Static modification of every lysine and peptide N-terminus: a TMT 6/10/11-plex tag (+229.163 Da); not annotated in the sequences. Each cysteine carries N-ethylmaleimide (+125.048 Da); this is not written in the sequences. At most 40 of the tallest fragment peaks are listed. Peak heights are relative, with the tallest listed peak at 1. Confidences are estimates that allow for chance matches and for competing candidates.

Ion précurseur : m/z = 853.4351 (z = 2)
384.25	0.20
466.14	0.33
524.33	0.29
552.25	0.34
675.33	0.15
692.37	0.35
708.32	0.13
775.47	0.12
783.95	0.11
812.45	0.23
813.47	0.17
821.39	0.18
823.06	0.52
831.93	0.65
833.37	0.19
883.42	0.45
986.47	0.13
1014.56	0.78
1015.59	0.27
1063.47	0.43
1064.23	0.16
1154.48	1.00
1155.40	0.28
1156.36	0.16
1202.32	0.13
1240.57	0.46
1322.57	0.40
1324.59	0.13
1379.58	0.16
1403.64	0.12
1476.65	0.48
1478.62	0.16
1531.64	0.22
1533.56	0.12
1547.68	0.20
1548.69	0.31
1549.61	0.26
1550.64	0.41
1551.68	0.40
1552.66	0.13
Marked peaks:
mz,ion
384.25,b2+
466.14,y3+
524.33,a4+
552.25,b4+
675.33,y5-NH3+
692.37,y5+
812.45,b6+
883.42,b7+
986.47,a8+
1014.56,b8+
1015.59,b8+ M+1
1154.48,y9+
1155.40,y9+ M+1
1240.57,b10+
1322.57,y11+
1379.58,y12+
1403.64,b11+
1531.64,b12+
Candidate sequences: {"PGPAPYAMPEYQR": "99%"}
Matched intensity: 53% | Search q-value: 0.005 | From protein: AMP deaminase 3 (Ampd3, O08739) | Residues: 120-132 | Taxon: Mus musculus | Neutral mass: 1704.856 Da | Residues whose order the peaks leave open: P3-A4, P5-Y6, P9-E10

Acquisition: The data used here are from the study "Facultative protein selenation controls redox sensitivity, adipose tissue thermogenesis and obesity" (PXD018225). In terms of species, the sample is from Mus musculus. The proteins had been digested by trypsin. The instrument was LTQ Orbitrap Velos, and the fragmentation method was CID. Low-resolution MS/MS; allow 0.5 m/z on fragment masses.